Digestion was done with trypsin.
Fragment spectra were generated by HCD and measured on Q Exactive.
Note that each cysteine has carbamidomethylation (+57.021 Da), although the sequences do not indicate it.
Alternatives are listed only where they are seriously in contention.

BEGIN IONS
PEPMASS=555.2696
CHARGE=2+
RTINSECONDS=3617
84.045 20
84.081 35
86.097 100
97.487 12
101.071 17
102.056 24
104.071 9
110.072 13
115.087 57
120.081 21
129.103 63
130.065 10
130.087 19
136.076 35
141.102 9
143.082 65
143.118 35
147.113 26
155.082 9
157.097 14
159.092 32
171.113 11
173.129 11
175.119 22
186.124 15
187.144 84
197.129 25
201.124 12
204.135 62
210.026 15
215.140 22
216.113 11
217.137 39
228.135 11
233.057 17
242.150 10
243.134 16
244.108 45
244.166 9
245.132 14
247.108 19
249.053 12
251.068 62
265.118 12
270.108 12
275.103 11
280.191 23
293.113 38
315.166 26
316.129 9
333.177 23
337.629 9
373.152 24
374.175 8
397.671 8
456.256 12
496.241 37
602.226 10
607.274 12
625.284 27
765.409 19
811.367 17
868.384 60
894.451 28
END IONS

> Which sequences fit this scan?
AAVGWEYEGK (very strong, 99%)

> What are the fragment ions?
mz,ion
143.08,b2
129.10,y1-H2O
204.14,y2
868.38,y7
115.09,a2
496.24,y4
136.08,Y immonium
84.08,K-NH3 immonium
159.09,W immonium
625.28,y5
315.17,y3-H2O
147.11,y1
373.15,internal-GWE
102.06,E immonium
333.18,y3
84.05,E-H2O immonium
130.09,y1-NH3
811.37,y6
186.12,y2-H2O
607.27,y5-H2O
228.14,internal-AVG
242.15,b3
397.67,y6-NH3++

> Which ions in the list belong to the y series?
y1, y2, y3, y4, y5, y6 and y7.